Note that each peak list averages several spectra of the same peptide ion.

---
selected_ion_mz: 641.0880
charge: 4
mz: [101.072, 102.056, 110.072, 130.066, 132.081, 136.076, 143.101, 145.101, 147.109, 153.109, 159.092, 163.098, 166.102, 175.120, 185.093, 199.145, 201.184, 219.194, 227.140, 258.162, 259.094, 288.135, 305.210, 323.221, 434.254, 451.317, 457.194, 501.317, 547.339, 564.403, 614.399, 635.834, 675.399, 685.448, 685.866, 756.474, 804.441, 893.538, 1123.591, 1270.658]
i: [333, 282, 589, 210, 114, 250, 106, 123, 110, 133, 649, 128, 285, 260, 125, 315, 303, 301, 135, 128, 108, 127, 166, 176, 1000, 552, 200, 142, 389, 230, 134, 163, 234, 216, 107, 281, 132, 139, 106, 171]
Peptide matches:
* (itraq8)-EIQETTWVFDDHAAIVVQR, 99%
Monoisotopic mass: 2560.3229 Da | Share of listed intensity explained: 60% | Cleavages seen: 12 of 18 | Protein: Chaperone modulatory protein CbpM (cbpM, P63264) | Residues: 37-55
Fragment ions: y(1) +R = 175.120; y(4) +VVQ = 501.317; y(5) +I = 614.399; y(6) +A = 685.448; y(7) +A = 756.474; y(8) +H = 893.538; y(10) +DD = 1123.591; y(11) +F = 1270.658; y(11)^2+ = 635.834; b(1) +(itraq8)-E = 434.254; b(2) +I = 547.339; b(3) +Q = 675.399; b(4) +E = 804.441; int VV = 199.145; int TW = 288.135; imm(Q) = 101.072; imm(E) = 102.056; imm(H) = 110.072; imm(W) = 159.092; whole tag = 305.210

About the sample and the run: Species sampled: Escherichia coli. The technique used to fragment the peptides was HCD.